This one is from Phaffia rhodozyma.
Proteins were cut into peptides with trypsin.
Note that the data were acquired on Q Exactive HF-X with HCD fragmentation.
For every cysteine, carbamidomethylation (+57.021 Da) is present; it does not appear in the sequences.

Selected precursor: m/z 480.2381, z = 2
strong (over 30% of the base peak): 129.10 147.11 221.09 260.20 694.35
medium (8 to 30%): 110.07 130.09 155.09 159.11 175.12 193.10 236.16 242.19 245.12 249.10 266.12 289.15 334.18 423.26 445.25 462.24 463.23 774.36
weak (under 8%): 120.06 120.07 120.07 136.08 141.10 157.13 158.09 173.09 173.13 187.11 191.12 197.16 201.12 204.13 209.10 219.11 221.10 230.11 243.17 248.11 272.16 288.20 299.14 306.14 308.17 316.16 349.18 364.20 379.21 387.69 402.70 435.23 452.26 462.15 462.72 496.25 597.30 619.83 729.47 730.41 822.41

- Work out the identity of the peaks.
  - y1 +R, 175.12
- y3 +SS, 349.18
- y4 +F, 496.25
- y5 +T, 597.30
- y6 +P, 694.35
- y7 +Q, 822.41
- b2 +HQ, 266.12
- y1-NH3, 158.09
- y2-NH3, 245.12
- y7-H2O^2, 402.70
- b2-H2O, 248.11
- b2-NH3, 249.10
- Imm-H, 110.07

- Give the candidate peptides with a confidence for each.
  - HQPTFSSR (confident)

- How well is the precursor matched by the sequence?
  A theoretical m/z of 480.2383 puts the error at -0.4 ppm.

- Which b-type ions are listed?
  b2.

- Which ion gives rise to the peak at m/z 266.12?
  What appears at m/z 266.12 is b2, namely the first 2 residues (HQ), charge 1+.